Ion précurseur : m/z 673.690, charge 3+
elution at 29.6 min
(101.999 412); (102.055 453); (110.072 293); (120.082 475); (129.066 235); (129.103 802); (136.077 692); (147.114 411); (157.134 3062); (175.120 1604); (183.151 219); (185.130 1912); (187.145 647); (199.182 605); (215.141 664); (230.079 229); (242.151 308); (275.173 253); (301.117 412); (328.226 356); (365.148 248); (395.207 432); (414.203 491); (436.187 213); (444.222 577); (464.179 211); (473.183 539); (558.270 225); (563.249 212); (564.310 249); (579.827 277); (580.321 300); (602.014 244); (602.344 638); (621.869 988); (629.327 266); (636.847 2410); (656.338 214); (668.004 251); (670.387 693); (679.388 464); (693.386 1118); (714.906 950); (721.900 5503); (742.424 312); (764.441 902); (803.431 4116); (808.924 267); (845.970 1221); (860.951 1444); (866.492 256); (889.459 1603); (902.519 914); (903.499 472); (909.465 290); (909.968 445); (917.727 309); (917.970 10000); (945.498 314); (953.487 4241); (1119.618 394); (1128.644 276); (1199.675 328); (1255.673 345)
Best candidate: LAGGDYGINQFAVLRPGDR (99%)
Mods: none
Molecular formula: C89H139N27O27
Calculated mass: 2018.0334 Da
Matched intensity: 70%
Assigned peaks: y1 at 175.12 | y4 at 444.22 | y10^2 at 579.83 | y11^2 at 636.85 | y12^2 at 693.39 | y13^2 at 721.90 | y14^2 at 803.43 | y15^2 at 860.95 | y16^2 at 889.46 | y17^2 at 917.97 | y18^2 at 953.49 | b2 at 185.13 | b3 at 242.15 | b5 at 414.20 | y8-17 at 866.49 | y11-17 at 1255.67 | y17-17^2 at 909.47 | a2 at 157.13 | precursor-17^3 at 668.00 | internal AG at 129.07 | internal GGD at 230.08 | internal AGGD at 301.12 | immonium F at 120.08 | immonium Y at 136.08 | y17-17^2 isotope at 909.97

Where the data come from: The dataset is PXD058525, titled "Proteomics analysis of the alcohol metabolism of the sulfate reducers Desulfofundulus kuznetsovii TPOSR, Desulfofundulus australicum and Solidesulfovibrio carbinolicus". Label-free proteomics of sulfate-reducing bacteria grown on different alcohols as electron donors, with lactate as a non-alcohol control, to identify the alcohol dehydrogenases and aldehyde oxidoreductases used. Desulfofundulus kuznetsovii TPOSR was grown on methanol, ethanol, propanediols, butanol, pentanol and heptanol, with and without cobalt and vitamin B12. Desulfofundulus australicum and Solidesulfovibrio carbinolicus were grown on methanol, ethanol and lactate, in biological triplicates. Conditions of this sample: material: cells; genotype: wild type; treatment: electron donor: ethanol; dose: 20 mM; medium: sulfate basal medium with cobalt and vitamin B12; time: mid-exponential phase. The digesting enzyme was trypsin. How were the spectra acquired? On Orbitrap Exploris 480, using HCD.